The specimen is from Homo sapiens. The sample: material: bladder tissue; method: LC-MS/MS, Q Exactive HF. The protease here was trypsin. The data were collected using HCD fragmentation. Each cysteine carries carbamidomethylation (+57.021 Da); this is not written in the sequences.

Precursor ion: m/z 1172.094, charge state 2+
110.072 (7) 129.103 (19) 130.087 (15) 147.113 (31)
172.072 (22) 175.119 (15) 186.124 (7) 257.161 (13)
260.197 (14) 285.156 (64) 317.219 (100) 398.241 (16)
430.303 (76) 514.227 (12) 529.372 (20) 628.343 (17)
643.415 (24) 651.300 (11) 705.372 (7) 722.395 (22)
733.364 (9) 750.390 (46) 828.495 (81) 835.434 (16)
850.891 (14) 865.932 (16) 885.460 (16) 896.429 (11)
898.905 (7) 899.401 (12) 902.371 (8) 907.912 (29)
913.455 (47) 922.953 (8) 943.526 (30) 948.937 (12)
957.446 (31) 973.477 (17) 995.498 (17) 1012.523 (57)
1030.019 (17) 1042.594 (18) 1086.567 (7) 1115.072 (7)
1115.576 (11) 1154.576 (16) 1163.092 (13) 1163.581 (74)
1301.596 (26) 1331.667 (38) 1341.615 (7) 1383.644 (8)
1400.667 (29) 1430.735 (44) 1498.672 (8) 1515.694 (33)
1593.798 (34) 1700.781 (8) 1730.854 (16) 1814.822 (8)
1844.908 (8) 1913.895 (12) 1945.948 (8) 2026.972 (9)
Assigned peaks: {"immonium H": 110.072, "y1-H2O+": 129.103, "y1-NH3+": 130.087, "y1+": 147.113, "b2+": 172.072, "a3+": 257.161, "y2+": 260.197, "b3+": 285.156, "y3+": 317.219, "b4+": 398.241, "y4+": 430.303, "y5+": 529.372, "y6+": 643.415, "b11++": 651.300, "a7+": 722.395, "b7-NH3+": 733.364, "b7+": 750.390, "y8+": 828.495, "b15++": 850.891, "y15++": 865.932, "a8+": 885.460, "b8-NH3+": 896.429, "b16-H2O++": 898.905, "b16-NH3++": 899.401, "b16++": 907.912, "b8+": 913.455, "y16++": 922.953, "y9+": 943.526, "b17-NH3++": 948.937, "b17++": 957.446, "y17++": 973.477, "b9-NH3+": 995.498, "b9+": 1012.523, "y18++": 1030.019, "y10+": 1042.594, "y19++": 1086.567, "y20++": 1115.072, "y20++ isotope": 1115.576, "p-H2O++": 1163.092, "p-NH3++": 1163.581, "b11+": 1301.596, "y12+": 1331.667, "b12-NH3+": 1383.644, "b12+": 1400.667, "y13+": 1430.735, "b13-NH3+": 1498.672, "b13+": 1515.694, "y14+": 1593.798, "b15+": 1700.781, "y15+": 1730.854, "b16+": 1814.822, "y16+": 1844.908, "b17+": 1913.895, "y17+": 1945.948, "b18+": 2026.972}
Candidate: NGLLTNHYVCEVDGQNVIGLK - 0.99
Modified residues: only the fixed ones
Share of listed intensity explained: 93%
Protein match: Syntenin-2 (SDCBP2, Q9H190)
Protein positions: 224-244
Organism: Homo sapiens
Observed mass: 2342.173 Da
Order taken from the database: C10-E11, G14-Q15